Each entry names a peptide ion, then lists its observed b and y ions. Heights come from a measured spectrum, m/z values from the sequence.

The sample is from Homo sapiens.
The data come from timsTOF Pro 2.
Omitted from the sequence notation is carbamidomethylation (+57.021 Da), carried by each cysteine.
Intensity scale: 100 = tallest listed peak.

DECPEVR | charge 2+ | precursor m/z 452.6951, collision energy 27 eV
245.077 12 b2
274.187 23 y2
403.230 4 y3
405.107 33 b3
500.283 100 y4
660.313 67 y5
789.356 9 y6

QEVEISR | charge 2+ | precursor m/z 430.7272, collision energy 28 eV
258.108 12 b2
262.151 40 y2
375.235 71 y3
504.278 75 y4
603.346 100 y5
686.336 15 b6
732.389 21 y6

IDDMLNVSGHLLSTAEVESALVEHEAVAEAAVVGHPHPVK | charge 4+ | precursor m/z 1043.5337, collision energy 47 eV
343.234 16 y3
344.145 35 b3
435.751 41 y8^2
475.186 93 b4
480.293 67 y4
485.285 59 y9^2
520.804 100 y10^2
556.322 51 y11^2
577.346 42 y5
588.270 16 b5
654.834 51 b12^2
702.313 16 b6
714.405 35 y6
771.426 41 y7
801.381 45 b7
805.936 83 y16^2
870.494 57 y8
938.987 72 y18^2
945.435 30 b9
962.970 14 b18^2
988.521 46 y19^2
1045.063 16 y20^2
1098.546 42 b21^2
1124.098 14 y22^2

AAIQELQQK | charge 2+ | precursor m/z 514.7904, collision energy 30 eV
256.166 21 b3
275.171 38 y2
384.224 27 b4
403.230 25 y3
513.267 100 b5
516.314 47 y4
645.357 83 y5
754.409 19 b7
773.415 91 y6
886.499 75 y7
957.536 19 y8